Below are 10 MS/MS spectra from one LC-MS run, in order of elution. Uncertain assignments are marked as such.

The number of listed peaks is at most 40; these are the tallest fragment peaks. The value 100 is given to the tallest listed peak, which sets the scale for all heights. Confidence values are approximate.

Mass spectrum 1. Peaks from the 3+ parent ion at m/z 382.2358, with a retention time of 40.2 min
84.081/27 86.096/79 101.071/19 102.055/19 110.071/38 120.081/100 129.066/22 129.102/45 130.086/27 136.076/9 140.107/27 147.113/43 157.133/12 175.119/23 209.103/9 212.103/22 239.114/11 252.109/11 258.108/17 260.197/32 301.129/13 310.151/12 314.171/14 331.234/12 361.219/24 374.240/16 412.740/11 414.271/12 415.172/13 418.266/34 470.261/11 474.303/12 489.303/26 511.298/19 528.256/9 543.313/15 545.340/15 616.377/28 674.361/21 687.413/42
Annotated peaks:
y1: 147.11
y2: 260.20
y3: 331.23
y4: 418.27
y5: 489.30
b3: 414.27
b4: 543.31
y1-H2O: 129.10
y1-NH3: 130.09
internal-ELA: 314.17
imm. K-NH3: 84.08
imm. L/I: 86.10
imm. E: 102.06
Peptide call: TKK[Propionyl]ELASALK, more likely than not, 70%; or TK[Propionyl]KELASALK, less likely, 15%

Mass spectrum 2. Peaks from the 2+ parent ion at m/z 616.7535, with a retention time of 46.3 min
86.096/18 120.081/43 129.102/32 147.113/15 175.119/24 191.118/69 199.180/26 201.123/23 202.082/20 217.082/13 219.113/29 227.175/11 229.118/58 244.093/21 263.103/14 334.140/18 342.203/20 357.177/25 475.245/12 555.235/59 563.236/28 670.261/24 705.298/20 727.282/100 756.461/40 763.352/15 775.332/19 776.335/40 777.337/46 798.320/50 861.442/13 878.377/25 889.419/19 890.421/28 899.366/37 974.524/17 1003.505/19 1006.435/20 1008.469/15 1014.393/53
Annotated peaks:
y1: 175.12
y4: 555.24
y5: 670.26
y6: 727.28
y7: 798.32
y8: 899.37
y9: 1014.39
b2: 219.11
b3: 334.14
a2: 191.12
internal-DT: 217.08
internal-AGN[Deamidated]: 244.09
internal-FD: 263.10
imm. F: 120.08
Peptide call: AFDTAGN[Deamidated]GYC[Carbamidomethyl]R, almost certain, 99%

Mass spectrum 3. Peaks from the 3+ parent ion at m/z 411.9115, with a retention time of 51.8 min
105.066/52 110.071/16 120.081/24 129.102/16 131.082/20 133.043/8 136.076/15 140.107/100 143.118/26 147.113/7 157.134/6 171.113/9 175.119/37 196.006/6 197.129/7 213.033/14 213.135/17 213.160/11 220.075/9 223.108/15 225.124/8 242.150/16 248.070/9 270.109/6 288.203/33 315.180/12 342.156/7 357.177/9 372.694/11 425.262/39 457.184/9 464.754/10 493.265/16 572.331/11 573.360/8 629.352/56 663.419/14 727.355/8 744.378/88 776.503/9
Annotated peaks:
y1: 147.11
y5: 663.42
y6: 776.50
b2: 171.11
b3: 242.15
y1-H2O: 129.10
a2: 143.12
imm. F: 120.08
Peptide call: AVASEIFKGK[Propionyl]K, less likely, 30%; or AVASEIFK[Propionyl]GKK, less likely, 10%; or something unlisted, about even, 60%

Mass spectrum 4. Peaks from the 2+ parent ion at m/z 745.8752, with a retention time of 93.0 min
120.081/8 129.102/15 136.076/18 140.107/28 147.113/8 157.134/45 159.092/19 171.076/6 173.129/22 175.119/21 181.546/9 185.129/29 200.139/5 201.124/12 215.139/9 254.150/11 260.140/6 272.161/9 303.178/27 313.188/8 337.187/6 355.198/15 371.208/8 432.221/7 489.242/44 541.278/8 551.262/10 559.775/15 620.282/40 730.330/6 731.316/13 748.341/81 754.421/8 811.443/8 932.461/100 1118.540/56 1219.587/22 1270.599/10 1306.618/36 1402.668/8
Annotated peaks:
y1: 175.12
y2: 303.18
y3: 432.22
y4: 489.24
y5: 620.28
y6: 748.34
y7: 932.46
y8: 1118.54
y8++: 559.78
y9: 1219.59
y10: 1306.62
b2: 185.13
b3: 272.16
y6-H2O: 730.33
y6-NH3: 731.32
y8-NH3++: 551.26
y11-NH3: 1402.67
b3-H2O: 254.15
b4-H2O: 355.20
b5-H2O: 541.28
a2: 157.13
internal-LS-CO: 173.13
internal-LS: 201.12
internal-K[Propionyl]Q: 313.19
internal-WK[Propionyl]: 371.21
imm. W: 159.09
Peptide call: ALSTWK[Propionyl]QMGEQR, highly likely, 90%

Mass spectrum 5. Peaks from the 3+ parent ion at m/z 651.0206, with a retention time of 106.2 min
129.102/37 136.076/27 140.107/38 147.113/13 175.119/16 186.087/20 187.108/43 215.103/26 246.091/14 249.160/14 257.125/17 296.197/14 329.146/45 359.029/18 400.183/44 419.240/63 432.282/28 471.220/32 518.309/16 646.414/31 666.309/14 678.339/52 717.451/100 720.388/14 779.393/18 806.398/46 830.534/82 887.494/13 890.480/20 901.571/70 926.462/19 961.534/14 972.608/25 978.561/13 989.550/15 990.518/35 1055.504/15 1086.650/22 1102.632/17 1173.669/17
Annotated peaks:
y1: 175.12
y3: 419.24
y4: 518.31
y5: 678.34
y6: 806.40
y7: 990.52
b6: 720.39
b8: 961.53
a2: 249.16
imm. Y: 136.08
Peptide call: YLKDVTLQK[Propionyl]QC[Carbamidomethyl]VPFR, highly likely, 90%

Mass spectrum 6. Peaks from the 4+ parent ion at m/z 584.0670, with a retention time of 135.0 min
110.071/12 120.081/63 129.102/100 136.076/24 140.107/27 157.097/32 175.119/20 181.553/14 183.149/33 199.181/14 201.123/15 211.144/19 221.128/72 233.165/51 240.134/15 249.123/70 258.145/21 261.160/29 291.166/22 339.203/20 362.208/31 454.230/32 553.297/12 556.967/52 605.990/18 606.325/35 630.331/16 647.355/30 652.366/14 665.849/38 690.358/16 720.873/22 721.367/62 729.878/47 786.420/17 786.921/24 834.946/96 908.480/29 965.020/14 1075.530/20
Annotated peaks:
y3: 291.17
y4: 454.23
y5: 553.30
y6: 690.36
y9: 1075.53
y10++: 630.33
y11++: 665.85
y12++: 729.88
y13++: 786.42
y14++: 834.95
y14+++: 556.97
y15++: 908.48
y15+++: 605.99
y16++: 965.02
b2: 157.10
b3: 258.15
y12-H2O++: 720.87
y12-NH3++: 721.37
b3-H2O: 240.13
b6-H2O: 647.36
a2: 129.10
internal-PI-CO: 183.15
internal-VT: 201.12
internal-PI: 211.14
internal-TF-CO: 221.13
internal-FL-CO: 233.17
internal-TF: 249.12
internal-FL: 261.16
internal-PIQ: 339.20
internal-TFL: 362.21
imm. H: 110.07
imm. F: 120.08
imm. Y: 136.08
y15+++ 13C: 606.33
y13++ 13C: 786.92
Peptide call: GVTFLFPIQAK[Propionyl]TFHHVYSGK, highly likely, 90%

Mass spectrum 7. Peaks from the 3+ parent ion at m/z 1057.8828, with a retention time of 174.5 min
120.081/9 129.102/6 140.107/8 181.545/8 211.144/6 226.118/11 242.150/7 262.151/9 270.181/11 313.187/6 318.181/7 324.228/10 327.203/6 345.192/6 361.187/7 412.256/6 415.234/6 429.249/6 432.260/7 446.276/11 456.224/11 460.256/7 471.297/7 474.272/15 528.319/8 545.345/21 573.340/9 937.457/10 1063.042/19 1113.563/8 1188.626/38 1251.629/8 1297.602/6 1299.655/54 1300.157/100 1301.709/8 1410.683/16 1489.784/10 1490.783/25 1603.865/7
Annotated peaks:
y11: 1188.63
y12: 1301.71
y19++: 1063.04
y20++: 1113.56
y24++: 1299.66
b3: 270.18
b5: 474.27
b6: 573.34
a2: 129.10
a5: 446.28
a6: 545.35
internal-PGA: 226.12
internal-LFG: 318.18
internal-LPGF: 415.23
imm. F: 120.08
y24++ 13C: 1300.16
Peptide call: GVLFGVPGAFTPGC[Carbamidomethyl]SK[Propionyl]THLPGFVEQAEALK isolated at M+1, about even, 40%; or something unlisted, about even, 60%

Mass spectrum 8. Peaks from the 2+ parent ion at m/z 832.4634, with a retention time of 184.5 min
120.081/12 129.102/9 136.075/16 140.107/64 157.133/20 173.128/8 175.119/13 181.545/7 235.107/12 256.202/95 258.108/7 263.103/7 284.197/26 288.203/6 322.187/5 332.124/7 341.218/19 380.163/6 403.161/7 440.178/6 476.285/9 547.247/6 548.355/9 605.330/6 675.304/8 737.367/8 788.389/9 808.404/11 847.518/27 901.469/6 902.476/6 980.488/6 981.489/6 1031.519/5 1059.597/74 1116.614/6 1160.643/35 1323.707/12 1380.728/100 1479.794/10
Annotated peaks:
y1: 175.12
y2: 288.20
y4: 548.36
y6: 847.52
y8: 1059.60
y9: 1160.64
y10: 1323.71
y11: 1380.73
y12: 1479.79
b2: 284.20
b3: 341.22
b5: 605.33
a1: 157.13
a2: 256.20
imm. F: 120.08
imm. Y: 136.08
Peptide call: K[Propionyl]VGYTPDWIFLLR, highly likely, 90%

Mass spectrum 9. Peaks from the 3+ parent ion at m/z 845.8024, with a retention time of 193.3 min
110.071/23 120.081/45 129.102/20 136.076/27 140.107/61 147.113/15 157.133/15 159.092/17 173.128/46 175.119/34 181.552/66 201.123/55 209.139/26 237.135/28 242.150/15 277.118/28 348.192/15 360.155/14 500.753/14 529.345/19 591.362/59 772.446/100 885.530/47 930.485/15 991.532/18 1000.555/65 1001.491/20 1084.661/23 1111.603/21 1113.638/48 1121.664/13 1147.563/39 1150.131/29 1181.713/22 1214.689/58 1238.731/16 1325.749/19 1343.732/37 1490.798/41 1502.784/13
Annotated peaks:
y1: 175.12
y8++: 500.75
y9: 1147.56
b2: 237.14
a2: 209.14
imm. H: 110.07
imm. F: 120.08
Peptide call: HVLDTLIQLAK[Propionyl]VFPSHFTQQR isolated at M+1, less likely, 35%; or something unlisted, more likely than not, 65%

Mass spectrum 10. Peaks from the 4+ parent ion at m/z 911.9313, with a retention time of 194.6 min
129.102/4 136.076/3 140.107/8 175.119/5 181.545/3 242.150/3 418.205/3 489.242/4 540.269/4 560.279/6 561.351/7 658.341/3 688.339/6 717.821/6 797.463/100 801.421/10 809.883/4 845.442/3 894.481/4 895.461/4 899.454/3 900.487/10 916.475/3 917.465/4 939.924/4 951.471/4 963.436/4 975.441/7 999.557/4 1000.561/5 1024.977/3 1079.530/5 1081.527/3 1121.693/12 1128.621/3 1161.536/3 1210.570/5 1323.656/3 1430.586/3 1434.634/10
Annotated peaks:
y8: 963.44
y14++: 809.88
y16++: 939.92
y17++: 975.44
y18++: 1024.98
y19++: 1081.53
y20++: 1161.54
b8: 951.47
b9: 1079.53
b9++: 540.27
b10: 1210.57
b11: 1323.66
y1-H2O: 129.10
Peptide call: DVMQNHLLQMLC[Carbamidomethyl]LVAMEK[Carbamidomethyl]PASTNSDDVRDEK, less likely, 35%; or something unlisted, more likely than not, 65%

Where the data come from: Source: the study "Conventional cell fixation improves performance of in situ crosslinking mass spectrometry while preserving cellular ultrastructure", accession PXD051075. Species listed for the study: Escherichia coli and Homo sapiens. enzyme=trypsin. Instrument = Orbitrap Eclipse; fragmentation = HCD.